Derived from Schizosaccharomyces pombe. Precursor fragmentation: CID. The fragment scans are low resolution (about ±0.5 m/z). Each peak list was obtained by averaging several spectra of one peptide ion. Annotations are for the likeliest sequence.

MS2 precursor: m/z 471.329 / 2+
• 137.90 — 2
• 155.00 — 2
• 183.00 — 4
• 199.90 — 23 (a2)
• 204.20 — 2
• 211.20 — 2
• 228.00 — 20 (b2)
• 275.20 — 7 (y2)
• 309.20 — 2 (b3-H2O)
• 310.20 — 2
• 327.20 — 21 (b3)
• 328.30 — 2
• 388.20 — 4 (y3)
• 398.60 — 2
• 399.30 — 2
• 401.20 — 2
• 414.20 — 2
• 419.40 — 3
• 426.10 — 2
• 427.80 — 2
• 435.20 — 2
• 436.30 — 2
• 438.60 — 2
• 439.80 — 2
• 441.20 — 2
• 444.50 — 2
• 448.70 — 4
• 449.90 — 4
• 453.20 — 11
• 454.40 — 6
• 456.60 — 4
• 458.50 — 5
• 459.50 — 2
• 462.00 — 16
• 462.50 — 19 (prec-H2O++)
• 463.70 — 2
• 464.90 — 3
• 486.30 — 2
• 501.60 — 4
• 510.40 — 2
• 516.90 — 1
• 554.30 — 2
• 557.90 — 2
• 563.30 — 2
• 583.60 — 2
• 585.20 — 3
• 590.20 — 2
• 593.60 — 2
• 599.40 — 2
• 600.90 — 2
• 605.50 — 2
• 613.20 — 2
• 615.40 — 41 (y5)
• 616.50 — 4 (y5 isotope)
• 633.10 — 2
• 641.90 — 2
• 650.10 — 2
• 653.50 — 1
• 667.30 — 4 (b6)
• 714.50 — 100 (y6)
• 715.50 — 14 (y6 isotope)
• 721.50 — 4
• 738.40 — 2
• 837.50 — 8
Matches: {"KVVNLLKK": 0.99}
PTMs: none; Elemental formula: C44H84N12O10; Monoisotopic mass: 940.6433 Da; Explained intensity: 63%; Species: Schizosaccharomyces pombe; Residues the ladder does not order: K1-V2, N4-L5